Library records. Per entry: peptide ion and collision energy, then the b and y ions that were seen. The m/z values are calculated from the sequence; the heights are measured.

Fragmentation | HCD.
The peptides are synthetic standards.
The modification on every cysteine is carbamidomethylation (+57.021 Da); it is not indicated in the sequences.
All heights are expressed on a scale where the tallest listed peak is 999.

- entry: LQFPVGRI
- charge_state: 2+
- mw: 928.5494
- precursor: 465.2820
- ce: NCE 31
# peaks
242.1499 [619] <b2>
271.1765 [200] <y5^2>
344.7107 [40] <y6^2>
345.2245 [60] <y3>
389.2183 [40] <b3>
399.7347 [50] <b7^2>
444.2929 [70] <y4>
541.3456 [929] <y5>
688.4141 [999] <y6>
816.4727 [50] <y7>

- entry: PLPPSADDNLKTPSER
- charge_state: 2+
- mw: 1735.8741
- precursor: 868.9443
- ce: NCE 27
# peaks
175.1190 [10] <y1>
211.1441 [30] <b2>
488.2463 [20] <y4>
589.2940 [20] <y5>
715.3495 [40] <y13^2>
763.8759 [999] <y14^2>
820.4179 [20] <y15^2>
944.5160 [20] <y8>
1429.6918 [40] <y13>
1526.7445 [30] <y14>

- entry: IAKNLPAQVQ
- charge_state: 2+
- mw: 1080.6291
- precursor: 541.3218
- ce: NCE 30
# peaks
147.0764 [999] <y1>
185.1284 [180] <b2>
246.1448 [719] <y2>
313.2234 [70] <b3>
374.2034 [80] <y3>
418.7531 [280] <b8^2>
427.2664 [130] <b4>
468.2873 [90] <b9^2>
540.3504 [619] <b5>
542.2933 [909] <y5>
708.4403 [230] <b7>
836.4988 [609] <b8>
935.5673 [280] <b9>
968.5524 [170] <y9>

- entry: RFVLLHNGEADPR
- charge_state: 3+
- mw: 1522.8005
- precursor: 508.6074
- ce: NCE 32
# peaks
175.1190 [100] <y1>
272.1717 [999] <y2>
383.7398 [100] <b6^2>
403.2452 [30] <b3>
440.7612 [90] <b7^2>
469.2720 [80] <b8^2>
516.3293 [70] <b4>
533.7933 [120] <b9^2>
569.3118 [50] <b10^2>
626.8253 [330] <b11^2>
629.4133 [260] <b5>
644.2998 [20] <y6>
758.3428 [30] <y7>
766.4722 [80] <b6>

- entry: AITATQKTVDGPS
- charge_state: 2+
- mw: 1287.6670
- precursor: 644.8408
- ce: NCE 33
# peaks
106.0499 [20] <y1>
185.1284 [639] <b2>
203.1026 [999] <y2>
260.1241 [280] <y3>
286.1761 [280] <b3>
357.2133 [60] <b4>
375.1510 [100] <y4>
416.2140 [10] <y8^2>
458.2609 [50] <b5>
466.7378 [40] <y9^2>
474.2195 [40] <y5>
502.2564 [20] <y10^2>
575.2672 [50] <y6>
586.3195 [30] <b6>
703.3621 [240] <y7>
714.4145 [10] <b7>
815.4622 [50] <b8>
831.4207 [120] <y8>
932.4683 [250] <y9>
1003.5055 [130] <y10>
1029.5575 [60] <b10>
1104.5531 [200] <y11>

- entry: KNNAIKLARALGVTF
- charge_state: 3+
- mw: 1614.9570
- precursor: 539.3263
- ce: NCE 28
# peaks
166.0863 [649] <y1>
267.1339 [480] <y2>
391.7478 [20] <b7^2>
428.2252 [20] <b4>
538.3348 [10] <y10^2>
540.8354 [20] <b10^2>
541.3093 [50] <b5>
597.3775 [80] <b11^2>
625.8882 [160] <b12^2>
669.4042 [40] <b6>
675.4224 [999] <b13^2>
725.9463 [679] <b14^2>
744.4383 [40] <y14^2>
782.4883 [10] <b7>
834.4832 [30] <y8>
947.5673 [30] <y9>

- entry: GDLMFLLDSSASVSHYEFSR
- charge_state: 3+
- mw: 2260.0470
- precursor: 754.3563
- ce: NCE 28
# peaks
173.0557 [10] <b2>
175.1190 [40] <y1>
262.1510 [20] <y2>
286.1397 [619] <b3>
409.2194 [80] <y3>
417.1802 [130] <b4>
419.6957 [10] <y6^2>
463.2118 [20] <y7^2>
538.2620 [90] <y4>
556.2620 [50] <y9^2>
564.2487 [160] <b5>
591.7805 [80] <y10^2>
635.2966 [100] <y11^2>
677.3327 [120] <b6>
678.8126 [280] <y12^2>
701.3253 [140] <y5>
736.3260 [759] <y13^2>
790.4167 [60] <b7>
792.8681 [999] <y14^2>
838.3842 [120] <y6>
849.4101 [929] <y15^2>
905.4437 [20] <b8>
922.9443 [929] <y16^2>
925.4163 [360] <y7>
988.4645 [250] <y17^2>
1024.4846 [100] <y8>
1111.5167 [160] <y9>
1182.5538 [100] <y10>
1269.5858 [70] <y11>
1356.6179 [40] <y12>
1471.6448 [50] <y13>

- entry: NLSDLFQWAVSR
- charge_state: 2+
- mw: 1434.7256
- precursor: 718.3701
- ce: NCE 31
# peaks
175.1190 [230] <y1>
228.1343 [440] <b2>
262.1510 [160] <y2>
315.1663 [110] <b3>
361.2194 [110] <y3>
430.1932 [160] <b4>
432.2565 [250] <y4>
543.2773 [60] <b5>
618.3358 [370] <y5>
690.3457 [30] <b6>
746.3944 [400] <y6>
818.4043 [20] <b7>
893.4628 [609] <y7>
1006.5469 [270] <y8>
1121.5739 [350] <y9>
1208.6058 [999] <y10>

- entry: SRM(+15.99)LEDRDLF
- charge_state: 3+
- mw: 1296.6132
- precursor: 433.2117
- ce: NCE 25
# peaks
166.0863 [669] <y1>
196.0916 [50] <b3^2>
244.1404 [30] <b2>
279.1703 [30] <y2>
317.1549 [20] <b5^2>
391.1758 [150] <b3>
452.7189 [10] <b7^2>
504.2599 [140] <b4>
510.2324 [999] <b8^2>
550.2984 [30] <y4>
566.7744 [779] <b9^2>
633.3025 [10] <b5>
665.3253 [270] <y5>
794.3679 [80] <y6>